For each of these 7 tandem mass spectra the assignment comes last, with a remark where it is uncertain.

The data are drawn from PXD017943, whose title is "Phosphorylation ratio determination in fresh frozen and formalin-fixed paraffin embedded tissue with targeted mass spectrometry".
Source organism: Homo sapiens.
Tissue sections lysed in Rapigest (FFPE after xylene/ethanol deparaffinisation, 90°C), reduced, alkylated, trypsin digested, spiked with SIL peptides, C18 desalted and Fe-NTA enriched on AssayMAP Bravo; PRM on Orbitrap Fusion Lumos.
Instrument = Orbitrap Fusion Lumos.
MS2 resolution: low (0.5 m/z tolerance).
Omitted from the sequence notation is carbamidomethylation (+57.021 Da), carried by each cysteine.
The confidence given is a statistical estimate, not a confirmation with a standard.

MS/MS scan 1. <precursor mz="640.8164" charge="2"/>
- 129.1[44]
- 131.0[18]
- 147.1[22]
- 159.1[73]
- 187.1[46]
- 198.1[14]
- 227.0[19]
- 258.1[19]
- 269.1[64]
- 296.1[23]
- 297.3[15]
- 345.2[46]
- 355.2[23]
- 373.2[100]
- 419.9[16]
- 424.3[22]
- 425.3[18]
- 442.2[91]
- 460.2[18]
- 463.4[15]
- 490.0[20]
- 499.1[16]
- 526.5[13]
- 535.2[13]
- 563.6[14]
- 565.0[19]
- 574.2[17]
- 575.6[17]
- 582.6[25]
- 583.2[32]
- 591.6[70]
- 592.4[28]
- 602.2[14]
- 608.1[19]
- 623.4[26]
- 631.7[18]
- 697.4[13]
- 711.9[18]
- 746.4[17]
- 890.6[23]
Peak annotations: {"147.1": "y1 +K", "187.1": "b2 +SV", "258.1": "b3 +A", "345.2": "b4 +S", "129.1": "y1-H2O", "535.2": "y4-H2O", "526.5": "y5-H3PO4", "623.4": "y6-H3PO4", "463.4": "y9-H3PO4++", "159.1": "a2", "419.9": "y8-H3PO4++ or b9-H2O++", "591.6": "p-H3PO4++", "631.7": "p-H2O++"}
Best hit: SVASSQPAKPT[Phospho]K
Assignment confidence: 55%
Other possibilities: SVASS[Phospho]QPAKPTK (prob. 25%); SVAS[Phospho]SQPAKPTK (prob. 15%)

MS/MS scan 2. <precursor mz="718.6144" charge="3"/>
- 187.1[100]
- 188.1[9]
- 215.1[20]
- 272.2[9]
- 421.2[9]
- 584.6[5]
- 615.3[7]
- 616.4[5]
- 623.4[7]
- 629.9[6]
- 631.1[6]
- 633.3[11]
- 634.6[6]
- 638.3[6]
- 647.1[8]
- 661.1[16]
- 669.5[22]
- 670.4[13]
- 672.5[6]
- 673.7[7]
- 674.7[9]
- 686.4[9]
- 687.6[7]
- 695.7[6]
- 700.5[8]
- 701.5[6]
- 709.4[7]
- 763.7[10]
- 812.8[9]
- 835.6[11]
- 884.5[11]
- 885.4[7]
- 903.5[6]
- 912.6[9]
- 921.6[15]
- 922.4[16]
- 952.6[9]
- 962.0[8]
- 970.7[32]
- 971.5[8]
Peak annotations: {"421.2": "y3 +HHK", "633.3": "y5 +PD", "674.7": "y12++", "812.8": "y15++ +STS", "884.5": "y17++ +GS", "970.7": "y19++ +GD", "215.1": "b2 +DV", "272.2": "b3 +G", "615.3": "y5-H2O", "709.4": "y13-H2O++", "763.7": "y15-H3PO4++", "835.6": "y17-H3PO4++", "921.6": "y19-H3PO4++", "187.1": "a2", "686.4": "p-H3PO4+++"}
Best hit: DVGDGSSTSSTGSTDS[Phospho]PDHHK
Assignment confidence: 45%
Other possibilities: DVGDGSSTSS[Phospho]TGSTDSPDHHK (prob. 10%); DVGDGSSTSSTGS[Phospho]TDSPDHHK (prob. 10%); DVGDGSSTSST[Phospho]GSTDSPDHHK (prob. 10%)

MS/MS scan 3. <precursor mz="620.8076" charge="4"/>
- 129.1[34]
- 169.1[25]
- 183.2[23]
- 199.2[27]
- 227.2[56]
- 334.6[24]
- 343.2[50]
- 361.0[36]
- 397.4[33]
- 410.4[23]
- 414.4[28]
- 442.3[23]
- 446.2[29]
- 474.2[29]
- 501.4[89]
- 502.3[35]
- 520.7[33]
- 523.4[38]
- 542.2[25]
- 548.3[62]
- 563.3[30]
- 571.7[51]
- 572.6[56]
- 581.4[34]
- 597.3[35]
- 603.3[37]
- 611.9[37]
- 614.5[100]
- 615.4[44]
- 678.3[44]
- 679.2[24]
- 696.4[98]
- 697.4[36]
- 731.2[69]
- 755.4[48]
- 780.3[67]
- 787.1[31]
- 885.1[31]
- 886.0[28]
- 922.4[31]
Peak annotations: no ion series assigned
Best hit: none found

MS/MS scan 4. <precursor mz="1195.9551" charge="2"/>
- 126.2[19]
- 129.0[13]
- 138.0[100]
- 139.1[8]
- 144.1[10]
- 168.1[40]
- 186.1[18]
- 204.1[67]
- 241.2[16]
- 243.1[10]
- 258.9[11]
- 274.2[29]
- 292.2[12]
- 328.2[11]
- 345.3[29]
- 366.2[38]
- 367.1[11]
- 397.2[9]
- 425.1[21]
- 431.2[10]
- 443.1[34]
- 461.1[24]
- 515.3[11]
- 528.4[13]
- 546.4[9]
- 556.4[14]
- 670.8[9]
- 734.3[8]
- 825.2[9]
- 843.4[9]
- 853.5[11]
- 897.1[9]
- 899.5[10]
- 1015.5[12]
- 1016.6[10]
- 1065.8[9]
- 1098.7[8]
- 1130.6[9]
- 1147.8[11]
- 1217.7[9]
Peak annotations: no ion series assigned
Best hit: unknown

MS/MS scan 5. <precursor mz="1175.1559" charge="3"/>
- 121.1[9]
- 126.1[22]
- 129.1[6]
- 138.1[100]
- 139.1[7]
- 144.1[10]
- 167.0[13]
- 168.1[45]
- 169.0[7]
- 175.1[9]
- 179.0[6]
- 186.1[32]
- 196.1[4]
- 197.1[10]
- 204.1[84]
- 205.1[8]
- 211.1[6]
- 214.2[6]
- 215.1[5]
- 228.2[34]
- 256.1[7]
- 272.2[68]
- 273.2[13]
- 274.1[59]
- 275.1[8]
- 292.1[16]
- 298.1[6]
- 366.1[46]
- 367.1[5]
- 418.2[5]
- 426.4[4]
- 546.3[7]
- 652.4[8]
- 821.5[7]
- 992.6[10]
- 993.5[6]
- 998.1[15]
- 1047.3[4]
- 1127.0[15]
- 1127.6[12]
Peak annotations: no ion series assigned
Best hit: no confident match

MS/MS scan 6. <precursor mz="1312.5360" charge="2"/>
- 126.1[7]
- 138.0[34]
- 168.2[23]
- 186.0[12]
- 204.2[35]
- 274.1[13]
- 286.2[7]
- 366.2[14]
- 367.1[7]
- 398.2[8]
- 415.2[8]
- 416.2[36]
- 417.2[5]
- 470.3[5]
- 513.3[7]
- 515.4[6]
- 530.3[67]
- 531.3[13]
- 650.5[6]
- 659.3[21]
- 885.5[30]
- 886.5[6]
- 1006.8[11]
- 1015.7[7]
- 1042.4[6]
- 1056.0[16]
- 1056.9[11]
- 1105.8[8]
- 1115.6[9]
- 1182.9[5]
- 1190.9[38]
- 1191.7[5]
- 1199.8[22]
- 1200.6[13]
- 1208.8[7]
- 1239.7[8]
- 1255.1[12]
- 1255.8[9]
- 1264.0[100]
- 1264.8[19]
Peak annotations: no ion series assigned
Best hit: unknown

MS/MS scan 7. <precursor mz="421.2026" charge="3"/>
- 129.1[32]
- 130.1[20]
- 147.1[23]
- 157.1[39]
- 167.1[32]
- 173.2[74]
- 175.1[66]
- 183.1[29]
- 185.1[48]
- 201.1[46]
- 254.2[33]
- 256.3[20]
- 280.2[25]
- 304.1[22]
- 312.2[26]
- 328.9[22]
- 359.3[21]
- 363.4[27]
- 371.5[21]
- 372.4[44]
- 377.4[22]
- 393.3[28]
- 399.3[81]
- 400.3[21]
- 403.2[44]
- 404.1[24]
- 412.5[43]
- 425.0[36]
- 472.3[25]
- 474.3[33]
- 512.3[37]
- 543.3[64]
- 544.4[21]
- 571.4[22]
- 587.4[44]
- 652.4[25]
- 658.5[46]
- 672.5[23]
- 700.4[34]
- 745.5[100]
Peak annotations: {"175.1": "y1 +R", "312.2": "y2 +H", "399.3": "y3 +S", "512.3": "y4 +L", "700.4": "y6 +ST", "185.1": "b2 +SP", "167.1": "b2-H2O", "254.2": "b3-H3PO4", "652.4": "b7-H3PO4", "157.1": "a2 or y1-H2O", "400.3": "y3 M+1"}
Best hit: SPS[Phospho]PISTLSHR
Assignment confidence: 70%
Other possibilities: S[Phospho]PSPISTLSHR (prob. 30%)